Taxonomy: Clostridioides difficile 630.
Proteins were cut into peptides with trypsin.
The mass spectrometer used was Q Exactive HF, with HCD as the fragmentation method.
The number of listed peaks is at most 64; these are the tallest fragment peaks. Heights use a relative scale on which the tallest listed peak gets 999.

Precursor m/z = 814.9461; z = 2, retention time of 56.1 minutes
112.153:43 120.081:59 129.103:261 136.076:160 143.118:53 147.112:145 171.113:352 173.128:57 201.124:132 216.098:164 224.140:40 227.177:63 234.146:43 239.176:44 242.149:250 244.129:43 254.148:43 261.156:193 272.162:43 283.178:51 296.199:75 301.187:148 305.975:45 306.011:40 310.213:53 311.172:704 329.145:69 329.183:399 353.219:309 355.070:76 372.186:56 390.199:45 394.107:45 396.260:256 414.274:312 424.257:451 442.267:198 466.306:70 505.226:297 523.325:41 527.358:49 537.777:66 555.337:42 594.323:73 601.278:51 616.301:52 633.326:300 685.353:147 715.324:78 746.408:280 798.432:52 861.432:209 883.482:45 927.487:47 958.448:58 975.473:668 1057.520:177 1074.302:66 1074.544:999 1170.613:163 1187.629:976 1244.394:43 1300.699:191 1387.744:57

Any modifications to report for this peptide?
No reportable modification.

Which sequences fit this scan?
LGASIIVNDIKDENK (99%)

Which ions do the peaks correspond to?
1074.544 [y9], 1187.629 [y10], 311.172 [b4-H2O], 975.473 [y8], 424.257 [b5-H2O], 329.183 [b4], 171.113 [b2], 414.274 [a5], 633.326 [y5], 505.226 [y4], 746.408 [y6], 129.103 [y1-H2O], 242.149 [b3], 861.432 [y7], 442.267 [b5], 261.156 [y2], 1057.520 [y9-NH3], 216.098 [int(GAS)], 1170.613 [y10-NH3], 301.187 [a4], 147.112 [y1], 201.124 [int(SI)], 594.323 [y10^2+], 329.145 [int(VND)], 537.777 [y9^2+], 227.177 [int(II)], 958.448 [y8-NH3], 173.128 [int(SI-CO)], 1387.744 [y12], 372.186 [y3-H2O], 143.118 [a2], 883.482 [b9], 390.199 [y3], 254.148 [int(ASI-H2O)], 244.129 [y2-NH3], 272.162 [int(ASI)], 224.140 [b3-H2O]

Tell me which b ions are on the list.
b2, b3, b4, b5 and b9.